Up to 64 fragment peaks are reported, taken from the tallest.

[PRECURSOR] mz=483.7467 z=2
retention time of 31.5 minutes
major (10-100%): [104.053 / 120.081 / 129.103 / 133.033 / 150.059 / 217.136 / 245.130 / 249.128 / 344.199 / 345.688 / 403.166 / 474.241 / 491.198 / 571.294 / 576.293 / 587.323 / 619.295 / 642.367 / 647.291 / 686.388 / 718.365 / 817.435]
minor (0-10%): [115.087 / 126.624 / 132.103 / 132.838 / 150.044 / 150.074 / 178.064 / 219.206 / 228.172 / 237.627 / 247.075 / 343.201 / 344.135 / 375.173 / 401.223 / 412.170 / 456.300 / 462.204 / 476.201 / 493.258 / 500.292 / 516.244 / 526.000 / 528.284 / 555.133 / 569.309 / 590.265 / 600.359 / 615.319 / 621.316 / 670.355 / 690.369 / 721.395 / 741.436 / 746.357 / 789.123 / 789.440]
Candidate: VKDMPFVM, 0.99
Molecular formula: C44H71N9O11S2
Calculated mass: 965.4714 Da
Intensity explained: 54%
Backbone bonds with an ion: 6 of 7
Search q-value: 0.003
Observed mass: 965.479 Da
Peptide ends: one end was not made by the enzyme
Marked peaks: 104.05 imm M; 120.08 imm F; 150.06 y1; 217.14 int PF-CO; 228.17 b2; 237.63 b4(2+); 245.13 int PF; 247.08 int DM; 249.13 y2; 343.20 b3; 344.20 int PFV; 375.17 int KDM; 474.24 b4; 491.20 int DMPF; 571.29 b5; 690.37 a6; 718.37 b6; 789.44 a7; 817.44 b7

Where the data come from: Derived from Desulfofundulus sp. TPOSR. The sample: strain: TPOSR (DSM 110707); genome: GCF_011393055.1; material: cells; treatment: methanol (20 mM) as electron donor; time: mid-exponential phase. Protein digestion was performed with trypsin. Instrument: Orbitrap Exploris 480, HCD.